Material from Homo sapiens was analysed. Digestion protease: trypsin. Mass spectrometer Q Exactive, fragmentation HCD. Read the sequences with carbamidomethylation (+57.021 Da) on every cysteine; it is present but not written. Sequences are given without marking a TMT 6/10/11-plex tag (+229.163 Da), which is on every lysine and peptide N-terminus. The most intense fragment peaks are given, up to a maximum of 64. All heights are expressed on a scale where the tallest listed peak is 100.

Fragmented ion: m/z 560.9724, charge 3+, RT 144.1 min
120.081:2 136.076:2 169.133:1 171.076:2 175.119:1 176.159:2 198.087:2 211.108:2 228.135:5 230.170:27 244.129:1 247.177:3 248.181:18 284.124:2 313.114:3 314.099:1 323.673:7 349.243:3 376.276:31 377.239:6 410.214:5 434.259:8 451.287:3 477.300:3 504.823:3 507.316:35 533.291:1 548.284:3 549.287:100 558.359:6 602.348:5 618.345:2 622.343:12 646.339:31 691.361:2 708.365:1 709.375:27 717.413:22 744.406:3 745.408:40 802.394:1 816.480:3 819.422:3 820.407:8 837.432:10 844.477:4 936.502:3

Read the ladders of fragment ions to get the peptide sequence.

The precursor m/z of 560.9724 at charge 3+ translates to a neutral mass of 1679.895 Da.

y ions read from the C-terminal end; the starting point is water plus a proton (19.018):
y1 376.276: +357.258 = K(+229.16)
y2 507.316: +131.040 = M
y3 622.343: +115.027 = D
y4 709.375: +87.032 = S
y5 837.432: +128.057 = Q
y6 936.502: +99.070 = V
From the final y ion to the full peptide (MH+): 744.40 = residues not identified by this step

b ladder as read from the N-terminus, with a proton (1.007) as the base:
b1 377.239: +376.232 = F with the terminal +229.16
b2 434.259: +57.020 = G
b3 549.287: +115.028 = D
b4 646.339: +97.052 = P
b5 745.408: +99.069 = V
b6 844.477: +99.069 = V

Peptide matched to the spectrum: FGDPVVQSDMK, computed mass 1679.896 Da.

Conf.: 0.99
Fragment annotation: {"120.081": "immonium F", "228.135": "internal-VQ", "230.170": "intact tag", "349.243": "a1", "376.276": "y1", "377.239": "b1", "410.214": "y5-18^2", "434.259": "b2", "507.316": "y2", "549.287": "b3", "618.345": "a4", "622.343": "y3", "646.339": "b4", "691.361": "y4-18", "709.375": "y4", "717.413": "a5", "745.408": "b5", "816.480": "a6", "819.422": "y5-18", "820.407": "y5-17", "837.432": "y5", "844.477": "b6", "936.502": "y6"}